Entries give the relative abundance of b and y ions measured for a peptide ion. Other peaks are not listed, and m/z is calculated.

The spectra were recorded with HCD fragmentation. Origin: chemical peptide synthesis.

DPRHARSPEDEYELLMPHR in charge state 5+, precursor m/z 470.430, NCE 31
[137.082,4] (y3+++);
[156.593,1] (y2++);
[175.119,17] (y1);
[205.119,13] (y3++);
[270.639,6] (y4++);
[312.178,8] (y2);
[327.181,3] (y5++);
[349.509,13] (b9+++);
[353.520,2] (y8+++);
[383.723,4] (y6++);
[387.851,6] (b10+++);
[409.231,100] (y3);
[430.866,4] (b11+++);
[448.245,2] (y7++);
[523.760,65] (b9++);
[528.234,1] (b13+++);
[529.776,2] (y8++);
[540.271,33] (y4);
[581.273,10] (b10++);
[645.795,19] (b11++);
[647.304,2] (b16+++);
[653.355,17] (y5);
[725.341,3] (b18+++);
[727.326,8] (b12++);
[766.439,5] (y6);
[791.848,15] (b13++);
[848.390,3] (b14++);
[895.482,1] (y7)

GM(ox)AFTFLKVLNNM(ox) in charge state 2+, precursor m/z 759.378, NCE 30
[166.053,31] (y1);
[205.064,90] (b2);
[276.101,100] (b3);
[280.096,42] (y2);
[394.139,29] (y3);
[423.170,11] (b4);
[507.223,17] (y4);
[524.217,10] (b5);
[606.292,10] (y5);
[671.286,7] (b6);
[734.387,35] (y6);
[784.370,8] (b7);
[847.471,28] (y7);
[912.465,4] (b8);
[994.539,29] (y8);
[1011.533,16] (b9);
[1095.587,43] (y9);
[1124.617,15] (b10);
[1238.660,6] (b11);
[1242.655,14] (y10);
[1313.692,13] (y11);
[1352.703,3] (b12)

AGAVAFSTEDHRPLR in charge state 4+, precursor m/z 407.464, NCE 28
[129.066,17] (b2);
[175.119,8] (y1);
[200.103,15] (b3);
[299.171,15] (b4);
[339.712,100] (y5++);
[341.849,3] (y8+++);
[370.208,11] (b5);
[370.860,4] (y9+++);
[385.256,7] (y3);
[397.225,9] (y6++);
[419.883,6] (y10+++);
[443.562,3] (y11+++);
[461.746,15] (y7++);
[476.585,2] (y12+++);
[512.270,39] (y8++);
[517.277,2] (b6);
[555.786,95] (y9++);
[629.320,56] (y10++);
[664.839,67] (y11++);
[678.416,5] (y5);
[705.357,2] (b8);
[714.373,6] (y12++)

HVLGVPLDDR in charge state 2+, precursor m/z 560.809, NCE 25
[175.119,7] (y1);
[237.135,93] (b2);
[290.146,28] (y2);
[350.219,13] (b3);
[407.240,4] (b4);
[506.309,24] (b5);
[615.310,28] (y5);
[714.378,2] (y6);
[771.400,26] (y7);
[831.472,11] (b8);
[884.484,100] (y8);
[983.552,13] (y9)

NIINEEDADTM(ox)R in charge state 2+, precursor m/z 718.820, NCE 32
[175.119,5] (y1);
[228.134,100] (b2);
[322.154,3] (y2);
[341.218,22] (b3);
[423.202,16] (y3);
[455.261,2] (b4);
[538.229,9] (y4);
[548.714,1] (y9++);
[584.304,3] (b5);
[609.266,18] (y5);
[724.293,19] (y6);
[853.336,22] (y7);
[982.378,20] (y8);
[1096.421,46] (y9);
[1209.505,30] (y10)